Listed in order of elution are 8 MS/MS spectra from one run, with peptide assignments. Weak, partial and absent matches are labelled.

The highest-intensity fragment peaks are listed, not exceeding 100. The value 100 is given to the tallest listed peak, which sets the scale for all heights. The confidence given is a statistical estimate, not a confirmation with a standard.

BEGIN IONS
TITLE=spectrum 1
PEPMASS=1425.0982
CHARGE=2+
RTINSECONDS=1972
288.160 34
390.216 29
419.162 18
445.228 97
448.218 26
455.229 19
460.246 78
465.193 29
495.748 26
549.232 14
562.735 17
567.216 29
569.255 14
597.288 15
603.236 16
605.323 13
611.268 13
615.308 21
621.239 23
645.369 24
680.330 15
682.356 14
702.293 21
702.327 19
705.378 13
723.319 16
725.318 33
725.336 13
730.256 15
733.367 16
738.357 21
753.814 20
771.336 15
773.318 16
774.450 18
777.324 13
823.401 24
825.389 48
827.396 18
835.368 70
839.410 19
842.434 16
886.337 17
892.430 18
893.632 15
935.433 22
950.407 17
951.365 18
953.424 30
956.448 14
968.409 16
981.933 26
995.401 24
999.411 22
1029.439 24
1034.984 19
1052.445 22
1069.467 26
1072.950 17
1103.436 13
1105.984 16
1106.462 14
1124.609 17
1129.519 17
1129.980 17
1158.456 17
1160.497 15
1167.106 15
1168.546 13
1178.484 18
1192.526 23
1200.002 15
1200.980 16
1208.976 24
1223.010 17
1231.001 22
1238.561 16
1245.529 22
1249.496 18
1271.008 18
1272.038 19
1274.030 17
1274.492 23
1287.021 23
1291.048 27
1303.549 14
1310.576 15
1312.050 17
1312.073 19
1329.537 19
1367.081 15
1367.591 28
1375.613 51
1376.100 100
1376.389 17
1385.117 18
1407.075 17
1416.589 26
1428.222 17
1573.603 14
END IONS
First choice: IGHHSTSDDSSAYRS[Phospho]VDEVNYWDK at M+1, unlikely; IGHHSTSDDS[Phospho]SAYRSVDEVNYWDK at M+1, unlikely; IGHHSTSDDSS[Phospho]AYRSVDEVNYWDK at M+1, unlikely
The peaks do not settle the modification site.
Ions assigned (first sequence): 448.218 -> y3 +WDK, 611.268 -> y4 +Y, 725.318 -> y5 +N, 953.424 -> y7 +EV, 1271.008 -> y21(2+), 445.228 -> b4, 835.368 -> b8, 950.407 -> b9 +D, 1200.980 -> b21(2+), 935.433 -> y7-18, 615.308 -> b6-18, 702.327 -> b7-18, 1106.462 -> b11-18, 1375.613 -> precursor-98(2+)

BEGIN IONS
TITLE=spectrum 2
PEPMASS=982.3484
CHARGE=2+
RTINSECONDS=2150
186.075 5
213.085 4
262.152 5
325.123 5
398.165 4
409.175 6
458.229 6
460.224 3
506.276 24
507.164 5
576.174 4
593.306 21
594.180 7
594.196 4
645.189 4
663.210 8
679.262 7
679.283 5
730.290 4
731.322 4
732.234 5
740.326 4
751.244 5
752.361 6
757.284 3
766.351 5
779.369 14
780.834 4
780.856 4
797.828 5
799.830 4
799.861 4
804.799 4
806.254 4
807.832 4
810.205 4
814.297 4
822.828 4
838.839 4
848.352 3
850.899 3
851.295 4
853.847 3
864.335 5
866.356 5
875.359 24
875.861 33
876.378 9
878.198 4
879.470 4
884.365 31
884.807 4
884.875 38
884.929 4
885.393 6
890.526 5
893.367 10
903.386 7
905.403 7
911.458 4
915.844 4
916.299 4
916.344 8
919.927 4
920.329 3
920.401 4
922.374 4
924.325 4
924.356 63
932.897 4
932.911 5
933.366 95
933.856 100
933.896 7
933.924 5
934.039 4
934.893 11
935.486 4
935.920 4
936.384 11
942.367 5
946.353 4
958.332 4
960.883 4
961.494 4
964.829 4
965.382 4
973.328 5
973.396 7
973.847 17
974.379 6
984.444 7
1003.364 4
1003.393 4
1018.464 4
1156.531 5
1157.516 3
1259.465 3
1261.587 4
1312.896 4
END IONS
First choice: T[Phospho]HSTSS[Phospho]SLGS[Phospho]GESPFSR, possible; T[Phospho]HSTSSS[Phospho]LGS[Phospho]GESPFSR, unlikely; T[Phospho]HSTS[Phospho]SSLGS[Phospho]GESPFSR, unlikely
The peaks do not settle the modification site.
Ions assigned (first sequence): 262.152 -> y2 +SR, 506.276 -> y4 +PF, 593.306 -> y5 +S, 779.369 -> y7 +GE, 946.353 -> y8 +S[Phospho], 1003.393 -> y9 +G, 507.164 -> b4, 594.196 -> b5 +S, 905.403 -> y9-98, 814.297 -> y15-18(2+), 576.174 -> b5-18, 663.210 -> b6-98, 933.366 -> precursor-98(2+), 973.328 -> precursor-18(2+), 973.847 -> precursor-17(2+)

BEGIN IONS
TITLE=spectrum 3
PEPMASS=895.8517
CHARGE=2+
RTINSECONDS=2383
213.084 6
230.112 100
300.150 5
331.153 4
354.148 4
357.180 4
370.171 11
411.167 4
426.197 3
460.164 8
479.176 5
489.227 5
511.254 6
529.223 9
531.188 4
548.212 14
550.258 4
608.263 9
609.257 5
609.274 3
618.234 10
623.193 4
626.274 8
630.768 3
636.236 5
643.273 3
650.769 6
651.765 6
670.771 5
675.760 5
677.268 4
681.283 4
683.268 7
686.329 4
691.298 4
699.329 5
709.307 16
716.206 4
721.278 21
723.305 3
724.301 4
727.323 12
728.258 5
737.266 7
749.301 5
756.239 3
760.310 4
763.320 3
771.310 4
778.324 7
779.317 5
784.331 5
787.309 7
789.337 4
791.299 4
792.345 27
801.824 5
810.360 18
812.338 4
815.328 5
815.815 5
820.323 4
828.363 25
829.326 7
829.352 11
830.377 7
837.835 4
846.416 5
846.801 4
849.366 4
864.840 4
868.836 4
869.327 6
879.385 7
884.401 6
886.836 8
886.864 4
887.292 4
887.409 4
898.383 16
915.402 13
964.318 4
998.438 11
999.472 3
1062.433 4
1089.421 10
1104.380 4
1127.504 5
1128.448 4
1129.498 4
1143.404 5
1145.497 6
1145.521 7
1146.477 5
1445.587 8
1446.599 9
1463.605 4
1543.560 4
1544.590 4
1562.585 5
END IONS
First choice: EGLGPGDTTST[Phospho]FC[Carbamidomethyl]GTPN, probable; EGLGPGDTTS[Phospho]TFC[Carbamidomethyl]GTPN, unlikely
The peaks do not settle the modification site.
Elemental formula: C70H108N19O32PS
Calculated monoisotopic mass: 1789.6866 Da
Bond coverage: 9 of 16
Species: Homo sapiens
Ions assigned (first sequence): 230.112 -> y2 +PN, 548.212 -> y5 +C[Carbamidomethyl]GT, 300.150 -> b3 +EGL, 357.180 -> b4 +G, 511.254 -> b6 +PG, 626.274 -> b7 +D, 727.323 -> b8 +T, 828.363 -> b9 +T, 915.402 -> b10 +S, 213.084 -> y2-17, 370.171 -> y4-18, 531.188 -> y5-17, 677.268 -> y6-18, 778.324 -> y7-98, 608.263 -> b7-18, 709.307 -> b8-18, 810.360 -> b9-18, 998.438 -> b11-98, 1145.521 -> b12-98, 1463.605 -> b15-98, 1543.560 -> b15-18, 699.329 -> a8, 887.409 -> a10, 886.836 -> precursor-18(2+)

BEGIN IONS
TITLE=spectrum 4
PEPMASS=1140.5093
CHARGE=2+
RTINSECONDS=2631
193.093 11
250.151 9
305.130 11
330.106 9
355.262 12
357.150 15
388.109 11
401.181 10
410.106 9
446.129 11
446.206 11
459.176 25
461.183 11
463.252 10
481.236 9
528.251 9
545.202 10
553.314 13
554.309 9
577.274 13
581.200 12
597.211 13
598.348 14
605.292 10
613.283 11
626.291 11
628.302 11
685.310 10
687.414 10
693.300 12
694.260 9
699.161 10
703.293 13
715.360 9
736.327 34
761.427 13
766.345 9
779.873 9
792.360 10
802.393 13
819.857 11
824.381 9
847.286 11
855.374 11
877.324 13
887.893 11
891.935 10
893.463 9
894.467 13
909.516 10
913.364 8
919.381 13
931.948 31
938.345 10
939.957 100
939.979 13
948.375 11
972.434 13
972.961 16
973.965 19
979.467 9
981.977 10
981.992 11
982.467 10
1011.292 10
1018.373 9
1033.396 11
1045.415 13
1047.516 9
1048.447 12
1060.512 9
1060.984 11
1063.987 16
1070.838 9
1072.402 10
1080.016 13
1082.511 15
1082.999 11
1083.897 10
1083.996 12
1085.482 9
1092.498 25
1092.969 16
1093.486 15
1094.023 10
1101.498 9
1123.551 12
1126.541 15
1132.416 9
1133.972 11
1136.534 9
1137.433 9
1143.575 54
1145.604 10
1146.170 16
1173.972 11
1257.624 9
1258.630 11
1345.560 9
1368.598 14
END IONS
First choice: GYT[Phospho]PPGAGNQNPPGMYPVTGPK, likely
Ions assigned: 598.348 -> y6, 761.427 -> y7 +Y, 1143.575 -> y11, 1257.624 -> y12 +N, 939.957 -> y19(2+), 1137.433 -> b11, 1126.541 -> y11-17, 401.181 -> b4-98, 626.291 -> b7-98, 877.324 -> b9-18, 193.093 -> a2, 1258.630 -> y12 M+1

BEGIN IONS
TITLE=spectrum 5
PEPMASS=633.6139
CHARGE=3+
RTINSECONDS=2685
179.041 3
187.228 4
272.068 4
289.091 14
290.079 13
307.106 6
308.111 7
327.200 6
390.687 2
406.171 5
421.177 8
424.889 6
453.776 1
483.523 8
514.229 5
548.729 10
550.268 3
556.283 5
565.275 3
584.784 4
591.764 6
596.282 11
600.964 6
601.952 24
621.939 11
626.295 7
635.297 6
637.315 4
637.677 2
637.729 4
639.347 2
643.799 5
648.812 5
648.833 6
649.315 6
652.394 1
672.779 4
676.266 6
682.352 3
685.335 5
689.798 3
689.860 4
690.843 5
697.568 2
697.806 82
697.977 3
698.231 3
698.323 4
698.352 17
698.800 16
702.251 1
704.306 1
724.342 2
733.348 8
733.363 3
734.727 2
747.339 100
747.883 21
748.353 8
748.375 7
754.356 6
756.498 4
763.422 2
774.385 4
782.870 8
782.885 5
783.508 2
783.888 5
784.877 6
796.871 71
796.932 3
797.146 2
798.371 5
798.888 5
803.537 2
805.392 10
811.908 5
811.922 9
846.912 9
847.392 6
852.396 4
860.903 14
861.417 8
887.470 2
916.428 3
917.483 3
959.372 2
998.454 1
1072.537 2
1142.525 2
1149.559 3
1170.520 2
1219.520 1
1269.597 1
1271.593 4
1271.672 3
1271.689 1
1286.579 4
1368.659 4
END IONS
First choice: SHPEVS[Phospho]IEHLGQVVQC[Carbamidomethyl], probable; S[Phospho]HPEVSIEHLGQVVQC[Carbamidomethyl], unlikely
The peaks do not settle the modification site.
Elemental formula: C77H124N23O29PS
Calculated monoisotopic mass: 1897.8394 Da
Bond coverage: 7 of 15
Species: Homo sapiens
Ions assigned (first sequence): 307.106 -> y2 +QC[Carbamidomethyl], 406.171 -> y3 +V, 550.268 -> b5, 959.372 -> b8 +S[Phospho]IE, 548.729 -> b9(2+) +H, 697.806 -> b12(2+) +LGQ, 747.339 -> b13(2+) +V, 796.871 -> b14(2+) +V, 860.903 -> b15(2+) +Q, 290.079 -> y2-17, 861.417 -> b8-98, 998.454 -> b9-98, 556.283 -> b10-98(2+), 584.784 -> b11-98(2+), 648.812 -> b12-98(2+), 698.352 -> b13-98(2+), 747.883 -> b14-98(2+), 811.922 -> b15-98(2+), 852.396 -> b15-17(2+), 600.964 -> precursor-98(3+), 327.200 -> QVV internal, 649.315 -> b12-98(2+) M+1

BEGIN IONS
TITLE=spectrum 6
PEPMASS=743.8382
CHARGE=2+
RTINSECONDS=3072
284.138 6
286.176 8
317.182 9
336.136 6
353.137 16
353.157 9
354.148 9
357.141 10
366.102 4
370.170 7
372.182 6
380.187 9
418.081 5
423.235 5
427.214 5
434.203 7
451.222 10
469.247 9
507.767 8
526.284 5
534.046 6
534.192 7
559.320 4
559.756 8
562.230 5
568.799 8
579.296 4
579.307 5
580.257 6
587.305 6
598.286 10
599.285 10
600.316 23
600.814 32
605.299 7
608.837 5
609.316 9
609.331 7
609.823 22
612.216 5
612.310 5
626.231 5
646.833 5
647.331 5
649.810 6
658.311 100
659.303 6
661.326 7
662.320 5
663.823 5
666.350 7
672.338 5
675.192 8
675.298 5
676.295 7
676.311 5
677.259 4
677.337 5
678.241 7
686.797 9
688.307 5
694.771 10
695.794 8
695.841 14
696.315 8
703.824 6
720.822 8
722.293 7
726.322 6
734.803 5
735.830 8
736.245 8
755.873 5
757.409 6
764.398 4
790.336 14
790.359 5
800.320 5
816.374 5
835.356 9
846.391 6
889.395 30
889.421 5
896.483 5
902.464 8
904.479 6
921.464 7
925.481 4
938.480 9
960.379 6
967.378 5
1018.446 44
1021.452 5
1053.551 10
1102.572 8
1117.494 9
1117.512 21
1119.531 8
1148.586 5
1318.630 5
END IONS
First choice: GNPTVEVDLY[Phospho]TAK, probable
Elemental formula: C62H100N15O25P
Calculated monoisotopic mass: 1485.6752 Da
Bond coverage: 7 of 12
Ions assigned: 562.230 -> y4, 675.298 -> y5 +L, 790.336 -> y6 +D, 889.395 -> y7 +V, 1018.446 -> y8 +E, 1117.512 -> y9 +V, 658.311 -> y11(2+) +PT, 370.170 -> b4, 469.247 -> b5 +V, 598.286 -> b6 +E, 649.810 -> y11-17(2+), 451.222 -> b5-18, 427.214 -> PTVE internal, 526.284 -> PTVEV internal

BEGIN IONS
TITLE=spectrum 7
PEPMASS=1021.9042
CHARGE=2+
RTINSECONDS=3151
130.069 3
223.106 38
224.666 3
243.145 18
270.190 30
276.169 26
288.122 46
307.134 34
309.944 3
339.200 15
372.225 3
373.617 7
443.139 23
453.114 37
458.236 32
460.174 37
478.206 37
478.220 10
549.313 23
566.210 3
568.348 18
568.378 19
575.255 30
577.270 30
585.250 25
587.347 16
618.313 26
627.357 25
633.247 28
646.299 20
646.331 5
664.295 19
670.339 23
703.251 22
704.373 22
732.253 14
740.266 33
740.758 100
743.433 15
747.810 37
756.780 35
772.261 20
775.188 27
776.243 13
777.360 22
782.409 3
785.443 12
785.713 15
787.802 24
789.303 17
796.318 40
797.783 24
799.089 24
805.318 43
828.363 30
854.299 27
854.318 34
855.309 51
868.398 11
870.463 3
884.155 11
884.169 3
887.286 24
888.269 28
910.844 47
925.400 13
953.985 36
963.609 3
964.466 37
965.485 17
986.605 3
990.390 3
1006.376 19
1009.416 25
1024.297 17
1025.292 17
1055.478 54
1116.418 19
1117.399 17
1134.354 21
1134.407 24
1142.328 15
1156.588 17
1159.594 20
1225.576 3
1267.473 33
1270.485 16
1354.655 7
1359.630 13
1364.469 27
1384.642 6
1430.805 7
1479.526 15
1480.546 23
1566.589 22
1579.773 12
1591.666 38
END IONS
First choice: KPAT[Phospho]PAEDDEDDDIDLFG, possible
Ions assigned: 223.106 -> y2 +FG, 478.206 -> b4, 575.255 -> b5 +P, 646.299 -> b6 +A, 1364.469 -> b12, 1479.526 -> b13 +D, 740.266 -> b13(2+), 854.318 -> b15(2+) +ID, 910.844 -> b16(2+) +L, 1116.418 -> b10-18, 1117.399 -> b10-17, 747.810 -> b14-98(2+), 787.802 -> b14-18(2+), 805.318 -> b15-98(2+)

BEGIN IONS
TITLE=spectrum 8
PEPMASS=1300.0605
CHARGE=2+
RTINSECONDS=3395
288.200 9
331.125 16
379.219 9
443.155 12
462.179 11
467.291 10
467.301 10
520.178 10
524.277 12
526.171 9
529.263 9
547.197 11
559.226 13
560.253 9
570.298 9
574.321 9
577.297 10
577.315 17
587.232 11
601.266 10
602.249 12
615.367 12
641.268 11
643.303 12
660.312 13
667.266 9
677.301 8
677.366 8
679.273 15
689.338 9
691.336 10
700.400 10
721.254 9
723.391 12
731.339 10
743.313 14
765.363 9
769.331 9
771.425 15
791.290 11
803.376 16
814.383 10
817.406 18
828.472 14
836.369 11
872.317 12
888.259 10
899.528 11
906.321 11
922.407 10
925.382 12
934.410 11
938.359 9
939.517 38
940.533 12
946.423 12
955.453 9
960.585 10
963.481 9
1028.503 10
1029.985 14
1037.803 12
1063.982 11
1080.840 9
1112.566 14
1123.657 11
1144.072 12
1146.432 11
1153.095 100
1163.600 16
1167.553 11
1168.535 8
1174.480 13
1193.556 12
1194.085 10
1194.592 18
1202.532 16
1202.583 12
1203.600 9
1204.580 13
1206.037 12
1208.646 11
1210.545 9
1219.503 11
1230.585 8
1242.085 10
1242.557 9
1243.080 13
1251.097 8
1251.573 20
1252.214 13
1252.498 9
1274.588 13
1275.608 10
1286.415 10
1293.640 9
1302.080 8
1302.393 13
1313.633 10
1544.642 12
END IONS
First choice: RGS[Phospho]S[Phospho]GS[Phospho]VDETLFALPAASEPVIR, possible; RGSS[Phospho]GS[Phospho]VDET[Phospho]LFALPAASEPVIR, unlikely; RGS[Phospho]S[Phospho]GSVDET[Phospho]LFALPAASEPVIR, unlikely; RGS[Phospho]SGS[Phospho]VDET[Phospho]LFALPAASEPVIR, unlikely
The peaks do not settle the modification site.
Ions assigned (first sequence): 288.200 -> y2 +IR, 700.400 -> y6, 771.425 -> y7 +A, 939.517 -> y9 +PA, 1123.657 -> y11 +AL, 467.301 -> y4-17, 888.259 -> b8-98, 906.321 -> b16-17(2+), 1251.097 -> precursor-98(2+)

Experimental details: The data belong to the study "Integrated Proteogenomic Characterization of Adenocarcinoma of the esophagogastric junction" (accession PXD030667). The sample material stems from Homo sapiens. Proteolytic enzyme: trypsin. Instrument used: autoflex.